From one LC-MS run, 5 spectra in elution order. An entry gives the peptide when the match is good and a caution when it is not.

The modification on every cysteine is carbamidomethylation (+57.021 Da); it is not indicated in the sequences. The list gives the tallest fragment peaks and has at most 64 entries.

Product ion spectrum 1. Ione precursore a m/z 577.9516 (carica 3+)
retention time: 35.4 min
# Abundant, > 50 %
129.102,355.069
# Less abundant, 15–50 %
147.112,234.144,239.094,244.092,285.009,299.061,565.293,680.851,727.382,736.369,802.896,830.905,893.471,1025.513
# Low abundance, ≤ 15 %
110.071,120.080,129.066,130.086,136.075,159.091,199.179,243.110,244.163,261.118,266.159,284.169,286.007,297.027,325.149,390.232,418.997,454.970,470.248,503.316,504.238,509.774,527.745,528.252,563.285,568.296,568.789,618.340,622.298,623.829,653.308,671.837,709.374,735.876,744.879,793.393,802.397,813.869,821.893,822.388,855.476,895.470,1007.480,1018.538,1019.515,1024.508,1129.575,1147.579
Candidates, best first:
1) AGDQNVEYKGTVWHK | firm, 99%
Modifications: none; Monoisotopic mass: 1730.8376 Da; Protein's organism: Homo sapiens; Residues whose order the peaks leave open: G10-V12
Identified fragments:
- 129.10: y(1)-H2O
- 727.38: y(6)
- 736.37: y(12)-NH3^2
- 830.91: y(14)^2
- 680.85: y(11)^2
- 244.09: b(3)
- 802.90: y(13)^2 isotope
- 147.11: y(1)
- 565.29: y(9)-H2O^2
- 744.88: y(12)^2
- 129.07: b(2)
- 802.40: y(13)^2
- 110.07: immonium H
- 1147.58: y(9)
- 509.77: y(8)^2
- 284.17: y(2)
- 623.83: y(10)^2
- 130.09: y(1)-NH3
- 136.08: immonium Y
- 671.84: y(11)-H2O^2
- 1018.54: y(8)
- 709.37: y(6)-H2O
- 470.25: y(3)
- 735.88: y(12)-H2O^2
- 855.48: y(7)
- 266.16: y(2)-H2O
- 822.39: y(14)-NH3^2
- 793.39: y(13)-H2O^2
- 821.89: y(14)-H2O^2
- 1129.58: y(9)-H2O
- 159.09: immonium W

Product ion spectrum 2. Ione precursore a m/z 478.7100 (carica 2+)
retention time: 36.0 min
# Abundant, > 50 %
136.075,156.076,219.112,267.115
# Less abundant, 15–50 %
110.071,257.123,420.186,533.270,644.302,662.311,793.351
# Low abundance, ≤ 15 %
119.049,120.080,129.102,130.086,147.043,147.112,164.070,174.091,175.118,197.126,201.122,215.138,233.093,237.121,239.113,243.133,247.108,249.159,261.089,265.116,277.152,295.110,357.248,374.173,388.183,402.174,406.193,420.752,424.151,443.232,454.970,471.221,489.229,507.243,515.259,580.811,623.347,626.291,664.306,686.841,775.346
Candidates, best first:
1) YMELYTH | firm, 99%
Modifications: none; Monoisotopic mass: 955.4110 Da; Protein's organism: Homo sapiens; Residues whose order the peaks leave open: none
Identified fragments:
- 136.08: immonium Y
- 267.12: a(2)
- 156.08: y(1)
- 257.12: y(2)
- 662.31: y(5)
- 644.30: y(5)-H2O
- 420.19: y(3)
- 110.07: immonium H
- 793.35: y(6)
- 533.27: y(4)
- 295.11: b(2)
- 239.11: y(2)-H2O
- 261.09: internal ME
- 243.13: internal EL
- 215.14: internal EL-CO
- 374.17: internal MEL
- 265.12: internal YT
- 406.19: internal ELY
- 247.11: internal YT-H2O
- 402.17: y(3)-H2O
- 515.26: y(4)-H2O
- 775.35: y(6)-H2O
- 507.24: internal ELYT
- 388.18: internal ELY-H2O
- 424.15: b(3)
- 233.09: internal ME-CO
- 277.15: internal LY
- 237.12: internal YT-CO
- 249.16: internal LY-CO

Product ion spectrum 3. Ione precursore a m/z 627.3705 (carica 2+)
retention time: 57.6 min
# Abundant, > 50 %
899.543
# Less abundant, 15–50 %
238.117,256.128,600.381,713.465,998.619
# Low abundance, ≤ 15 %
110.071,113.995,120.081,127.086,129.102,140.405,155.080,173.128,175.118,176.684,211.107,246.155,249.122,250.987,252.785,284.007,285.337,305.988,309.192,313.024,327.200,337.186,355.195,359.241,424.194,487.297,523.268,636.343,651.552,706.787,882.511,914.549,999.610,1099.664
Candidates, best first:
1) GPTVWLLQLAR | firm, 99%
Modifications: none; Monoisotopic mass: 1252.7292 Da; Protein's organism: Homo sapiens; Residues whose order the peaks leave open: G1-P2
Identified fragments:
- 899.54: y(7)
- 713.47: y(6)
- 600.38: y(5)
- 256.13: b(3)
- 998.62: y(8)
- 238.12: b(3)-H2O
- 337.19: b(4)-H2O
- 487.30: y(4)
- 155.08: b(2)
- 327.20: a(4)
- 1099.66: y(9)
- 127.09: a(2)
- 355.20: b(4)
- 523.27: b(5)-H2O
- 246.16: y(2)
- 175.12: y(1)
- 636.34: b(6)-H2O
- 359.24: y(3)
- 882.51: y(7)-NH3

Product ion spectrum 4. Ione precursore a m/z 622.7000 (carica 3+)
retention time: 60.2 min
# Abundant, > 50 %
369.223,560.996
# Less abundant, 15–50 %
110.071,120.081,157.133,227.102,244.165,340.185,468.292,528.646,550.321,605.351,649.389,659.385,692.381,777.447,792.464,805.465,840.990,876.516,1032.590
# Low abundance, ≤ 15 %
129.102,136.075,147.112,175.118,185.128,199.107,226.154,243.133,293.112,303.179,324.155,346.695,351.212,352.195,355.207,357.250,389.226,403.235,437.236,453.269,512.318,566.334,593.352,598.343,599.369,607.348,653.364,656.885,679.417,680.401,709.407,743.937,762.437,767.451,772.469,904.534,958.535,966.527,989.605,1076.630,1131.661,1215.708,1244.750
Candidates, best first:
1) ALPPELLVQVLSHVPPR with an M+1 precursor | good, 90%
Modifications: none; Monoisotopic mass: 1864.0935 Da; Protein's organism: Homo sapiens; Residues whose order the peaks leave open: A1-L2
Identified fragments:
- 561.00: y(15)^3
- 369.22: y(3)
- 692.38: y(6)
- 840.99: y(15)^2
- 468.29: y(4)
- 528.65: y(14)^3
- 157.13: a(2)
- 792.46: y(14)^2
- 805.47: y(7)
- 1032.59: y(9)
- 605.35: y(5)
- 649.39: internal PPELLV
- 227.10: internal PE
- 550.32: internal PPELL
- 110.07: immonium H
- 340.19: internal PEL
- 175.12: y(1)
- 1131.66: y(10)
- 303.18: y(5)^2
- 904.53: y(8)
- 679.42: y(12)^2
- 185.13: b(2)
- 324.16: internal PPE
- 453.27: internal PELL
- 437.24: internal LPPE
- 403.24: y(7)^2
- 352.20: y(3)-NH3
- 199.11: internal PE-CO
- 743.94: y(13)^2
- 346.70: y(6)^2
- 243.13: internal EL
- 566.33: y(10)^2
- 1244.75: y(11)
- 351.21: y(3)-H2O

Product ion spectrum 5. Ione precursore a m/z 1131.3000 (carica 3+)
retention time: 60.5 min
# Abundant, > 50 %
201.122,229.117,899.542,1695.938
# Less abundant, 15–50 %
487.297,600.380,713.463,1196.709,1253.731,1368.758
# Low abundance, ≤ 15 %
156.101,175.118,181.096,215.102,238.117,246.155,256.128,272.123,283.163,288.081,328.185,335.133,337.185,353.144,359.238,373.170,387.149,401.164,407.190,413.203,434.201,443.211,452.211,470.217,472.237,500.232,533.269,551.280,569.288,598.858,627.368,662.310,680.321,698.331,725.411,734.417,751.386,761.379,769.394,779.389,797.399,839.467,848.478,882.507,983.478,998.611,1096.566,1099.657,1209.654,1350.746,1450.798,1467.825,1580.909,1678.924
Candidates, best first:
1) (ac)-LLGRCRQVCRGWRALVDGQALWLLILAR | tentative, 60%
Identified fragments:
- 359.24: y(3)
- 246.16: y(2)
- 175.12: y(1)
- 156.10: b(1)

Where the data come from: Sample species: Homo sapiens. Fragmentation = HCD.